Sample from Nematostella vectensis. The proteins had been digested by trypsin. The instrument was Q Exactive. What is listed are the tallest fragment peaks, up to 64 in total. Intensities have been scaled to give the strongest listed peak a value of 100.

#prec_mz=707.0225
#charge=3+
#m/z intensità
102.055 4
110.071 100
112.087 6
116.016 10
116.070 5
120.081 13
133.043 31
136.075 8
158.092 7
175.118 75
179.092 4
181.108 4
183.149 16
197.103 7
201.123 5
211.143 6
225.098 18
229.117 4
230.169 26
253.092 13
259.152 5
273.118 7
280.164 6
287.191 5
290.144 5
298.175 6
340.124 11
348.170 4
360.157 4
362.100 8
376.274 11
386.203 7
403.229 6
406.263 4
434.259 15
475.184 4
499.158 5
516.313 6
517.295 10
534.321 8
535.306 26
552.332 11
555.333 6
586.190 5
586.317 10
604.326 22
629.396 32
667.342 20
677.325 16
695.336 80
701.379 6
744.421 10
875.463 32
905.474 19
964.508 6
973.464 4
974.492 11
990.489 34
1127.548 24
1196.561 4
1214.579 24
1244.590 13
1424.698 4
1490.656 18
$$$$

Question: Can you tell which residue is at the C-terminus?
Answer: Arginine [R].

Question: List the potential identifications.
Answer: [TMT6plex]-GFTC[Carbamidomethyl]PLSHDMDLILDR
Certainty: 99%

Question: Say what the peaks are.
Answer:
110.071	immonium H
112.087	immonium R-17
120.081	immonium F
133.043	immonium C(cam)
158.092	y1-17
175.118	y1
183.149	int PL-28
197.103	int SH-28
201.123	int LS
211.143	int PL
225.098	int SH
229.117	int DL
230.169	cleaved tag
253.092	int HD
273.118	y2-17
280.164	int PLS-18
287.191	b1
290.144	y2
298.175	int PLS
340.124	int SHD
360.157	int MDL
362.100	int DMD
386.203	y3-17
403.229	y3
406.263	a2
434.259	b2
475.184	int DMDL
499.158	int HDMD
516.313	y4
517.295	b3-18
535.306	b3
629.396	y5
667.342	a4
677.325	b4-18
695.336	b4
744.421	y6
875.463	y7
905.474	b6
973.464	y8-17
974.492	b7-18
990.489	y8
1127.548	y9
1196.561	y10-18
1214.579	y10
1244.590	b9
1490.656	b11